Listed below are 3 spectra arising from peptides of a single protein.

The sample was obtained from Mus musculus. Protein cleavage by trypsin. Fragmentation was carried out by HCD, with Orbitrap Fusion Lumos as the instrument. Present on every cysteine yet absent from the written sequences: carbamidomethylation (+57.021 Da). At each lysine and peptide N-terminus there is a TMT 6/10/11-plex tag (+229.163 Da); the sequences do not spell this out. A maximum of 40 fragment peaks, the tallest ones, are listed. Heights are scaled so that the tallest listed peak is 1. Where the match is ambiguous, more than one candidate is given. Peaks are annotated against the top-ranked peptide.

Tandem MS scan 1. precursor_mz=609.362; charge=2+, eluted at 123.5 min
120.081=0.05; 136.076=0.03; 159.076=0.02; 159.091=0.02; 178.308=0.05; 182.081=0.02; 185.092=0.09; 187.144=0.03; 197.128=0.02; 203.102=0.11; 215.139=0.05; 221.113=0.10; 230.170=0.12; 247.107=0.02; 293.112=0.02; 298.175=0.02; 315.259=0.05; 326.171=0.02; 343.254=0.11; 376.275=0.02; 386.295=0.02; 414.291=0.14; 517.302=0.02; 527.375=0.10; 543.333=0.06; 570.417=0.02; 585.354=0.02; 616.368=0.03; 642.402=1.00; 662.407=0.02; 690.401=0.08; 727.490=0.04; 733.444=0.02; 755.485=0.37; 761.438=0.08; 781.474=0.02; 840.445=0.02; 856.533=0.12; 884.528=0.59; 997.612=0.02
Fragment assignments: 187.144 -> int IT-CO, 197.128 -> int IT-H2O, 203.102 -> y2-H2O, 215.139 -> int IT, 221.113 -> y2, 230.170 -> tag ion, 315.259 -> a1, 343.254 -> b1, 386.295 -> a2, 414.291 -> b2, 527.375 -> b3, 642.402 -> b4, 727.490 -> a5, 755.485 -> b5, 856.533 -> a6, 884.528 -> b6, 997.612 -> b7
Match: LALDIEITT (99%)

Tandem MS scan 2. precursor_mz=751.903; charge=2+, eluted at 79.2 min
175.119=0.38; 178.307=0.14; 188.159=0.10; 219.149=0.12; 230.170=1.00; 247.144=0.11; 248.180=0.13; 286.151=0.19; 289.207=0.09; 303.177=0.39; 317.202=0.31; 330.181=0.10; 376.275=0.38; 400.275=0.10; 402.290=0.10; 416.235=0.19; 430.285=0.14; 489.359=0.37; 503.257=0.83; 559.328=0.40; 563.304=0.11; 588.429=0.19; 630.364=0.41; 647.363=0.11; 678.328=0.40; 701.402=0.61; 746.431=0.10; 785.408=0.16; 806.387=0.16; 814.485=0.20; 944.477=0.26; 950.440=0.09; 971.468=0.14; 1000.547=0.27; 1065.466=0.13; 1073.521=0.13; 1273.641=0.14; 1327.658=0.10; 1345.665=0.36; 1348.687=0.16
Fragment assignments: 175.119 -> y1, 230.170 -> tag ion, 286.151 -> y2-NH3, 289.207 -> a1, 303.177 -> y2, 317.202 -> b1, 402.290 -> a2, 430.285 -> b2, 503.257 -> y4, 559.328 -> b3, 630.364 -> b4, 701.402 -> b5, 814.485 -> b6, 944.477 -> y9, 1000.547 -> b8, 1073.521 -> y10
Match: SLEAAIADAEQR (99%)

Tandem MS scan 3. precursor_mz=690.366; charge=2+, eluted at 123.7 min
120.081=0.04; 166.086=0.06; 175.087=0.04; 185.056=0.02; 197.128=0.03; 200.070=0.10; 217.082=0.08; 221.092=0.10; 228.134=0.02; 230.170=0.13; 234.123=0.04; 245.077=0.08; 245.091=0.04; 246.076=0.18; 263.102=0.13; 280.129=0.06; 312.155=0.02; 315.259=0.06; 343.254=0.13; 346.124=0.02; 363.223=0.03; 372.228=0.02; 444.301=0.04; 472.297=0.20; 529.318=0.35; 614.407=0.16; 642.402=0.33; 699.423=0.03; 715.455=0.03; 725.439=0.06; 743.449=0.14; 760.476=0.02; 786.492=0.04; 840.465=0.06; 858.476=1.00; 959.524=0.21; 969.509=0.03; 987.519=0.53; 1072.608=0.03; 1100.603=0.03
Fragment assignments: 120.081 -> immonium F, 166.086 -> y1, 217.082 -> int TD, 228.134 -> int IN, 230.170 -> tag ion, 245.077 -> int DE, 263.102 -> y2-NH3, 280.129 -> y2, 315.259 -> a1, 343.254 -> b1, 346.124 -> int TDE, 444.301 -> a2, 472.297 -> b2, 529.318 -> b3, 614.407 -> a4, 642.402 -> b4, 715.455 -> a5, 725.439 -> b5-H2O, 743.449 -> b5, 840.465 -> b6-H2O, 858.476 -> b6, 959.524 -> a7, 969.509 -> b7-H2O, 987.519 -> b7, 1072.608 -> a8, 1100.603 -> b8
Match: LEGLTDEINF (99%)

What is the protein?
Keratin, type II cytoskeletal 8 (Krt8, P11679).

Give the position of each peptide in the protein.
LEGLTDEINF (220-229), SLEAAIADAEQR (336-347), LALDIEITT (388-396).

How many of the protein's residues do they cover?
The sequence coverage is 31 of 490 residues, equal to 6%.